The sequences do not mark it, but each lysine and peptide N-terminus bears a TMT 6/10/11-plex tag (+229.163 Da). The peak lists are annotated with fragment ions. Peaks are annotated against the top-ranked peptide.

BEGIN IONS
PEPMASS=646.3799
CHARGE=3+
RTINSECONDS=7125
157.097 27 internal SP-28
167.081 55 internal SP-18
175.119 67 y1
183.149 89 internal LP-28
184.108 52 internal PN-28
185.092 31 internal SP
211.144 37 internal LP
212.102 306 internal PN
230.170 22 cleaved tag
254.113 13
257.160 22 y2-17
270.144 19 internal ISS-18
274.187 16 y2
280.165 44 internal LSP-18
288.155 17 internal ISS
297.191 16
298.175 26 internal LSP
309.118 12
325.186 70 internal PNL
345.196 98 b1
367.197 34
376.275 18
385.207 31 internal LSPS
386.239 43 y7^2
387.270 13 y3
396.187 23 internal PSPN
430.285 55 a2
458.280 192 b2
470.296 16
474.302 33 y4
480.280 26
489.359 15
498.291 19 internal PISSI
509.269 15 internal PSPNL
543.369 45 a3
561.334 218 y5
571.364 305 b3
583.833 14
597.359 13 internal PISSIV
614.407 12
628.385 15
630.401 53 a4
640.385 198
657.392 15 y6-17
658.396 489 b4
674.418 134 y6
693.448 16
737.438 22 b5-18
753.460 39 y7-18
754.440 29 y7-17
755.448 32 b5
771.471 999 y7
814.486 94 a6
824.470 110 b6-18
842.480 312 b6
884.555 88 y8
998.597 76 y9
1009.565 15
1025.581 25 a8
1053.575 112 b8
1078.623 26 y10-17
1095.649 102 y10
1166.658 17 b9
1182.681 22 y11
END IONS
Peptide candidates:
* DLLSPSPNLPISSIVR (very strong, 99%)
Theoretical neutral mass: 1936.1196 Da
Mass error: -0.9 ppm
Explained intensity: 92%
Precursor neutral mass: 1936.118 Da
Order not shown by the fragments: none

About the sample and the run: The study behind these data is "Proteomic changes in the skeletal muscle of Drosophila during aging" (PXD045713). The sample analysed here came from Drosophila melanogaster. Conditions of this sample: run type: fraction series; strain: w1118; material: thorax (skeletal muscle), male; mixed conditions: age 1 week and 8 weeks; fraction: 2. The enzyme used for digestion was trypsin. The instrument was Orbitrap Fusion, and the fragmentation method was HCD.